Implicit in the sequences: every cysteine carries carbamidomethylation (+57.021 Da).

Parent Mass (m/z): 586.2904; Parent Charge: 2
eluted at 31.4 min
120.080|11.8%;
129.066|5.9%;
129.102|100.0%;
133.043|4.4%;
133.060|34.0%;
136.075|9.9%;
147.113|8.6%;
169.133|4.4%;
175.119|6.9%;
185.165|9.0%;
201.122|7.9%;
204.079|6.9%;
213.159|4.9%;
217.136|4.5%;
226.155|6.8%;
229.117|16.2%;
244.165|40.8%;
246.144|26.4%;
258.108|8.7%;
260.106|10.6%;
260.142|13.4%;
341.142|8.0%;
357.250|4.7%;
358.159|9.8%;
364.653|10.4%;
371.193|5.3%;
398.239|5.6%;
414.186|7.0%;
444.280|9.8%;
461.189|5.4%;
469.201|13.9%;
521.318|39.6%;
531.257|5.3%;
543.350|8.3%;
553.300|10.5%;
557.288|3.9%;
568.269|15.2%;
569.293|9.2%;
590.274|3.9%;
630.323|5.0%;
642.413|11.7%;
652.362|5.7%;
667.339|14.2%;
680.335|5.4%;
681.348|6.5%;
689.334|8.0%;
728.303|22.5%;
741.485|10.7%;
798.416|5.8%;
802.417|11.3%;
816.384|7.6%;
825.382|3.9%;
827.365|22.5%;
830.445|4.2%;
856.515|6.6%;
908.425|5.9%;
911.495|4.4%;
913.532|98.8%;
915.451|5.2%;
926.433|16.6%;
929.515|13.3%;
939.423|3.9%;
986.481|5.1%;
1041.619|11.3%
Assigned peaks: [(133.060, "y1"), (229.117, "y2-NH3"), (246.144, "y2"), (260.106, "b2"), (444.280, "y4"), (728.303, "b6"), (827.365, "b7"), (908.425, "b8-H2O"), (926.433, "b8")]
Possible peptides: {"MQPDQQVVIN": "almost certain, 99%"}
Mods: none
Calculated monoisotopic mass: 1170.5703 Da
Mass error: -3.5 ppm
Bond coverage: 5 of 9
Protein: Vasodilator-stimulated phosphoprotein (VASP, P50552)
Position in protein: 54-63
Species: Homo sapiens
Neutral mass: 1170.566 Da
Cleavage: one end was not made by the enzyme
Stretches of unproven order: M1-Q2, P3-Q6

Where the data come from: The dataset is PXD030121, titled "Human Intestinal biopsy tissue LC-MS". The sample analysed here came from Homo sapiens. Biopsy ground in liquid nitrogen, TCA/acetone precipitation, urea solubilisation, reduction/alkylation, trypsin digestion; EASY-nLC 1200 nanoflow LC, Orbitrap Exploris 480, label-free. Experimental condition: material: colon biopsy tissue; clinical group: severe ulcerative colitis; treatment: none (no infliximab history). The digest was prepared with trypsin. Tandem mass spectra were obtained on Orbitrap Exploris 480 by means of HCD fragmentation.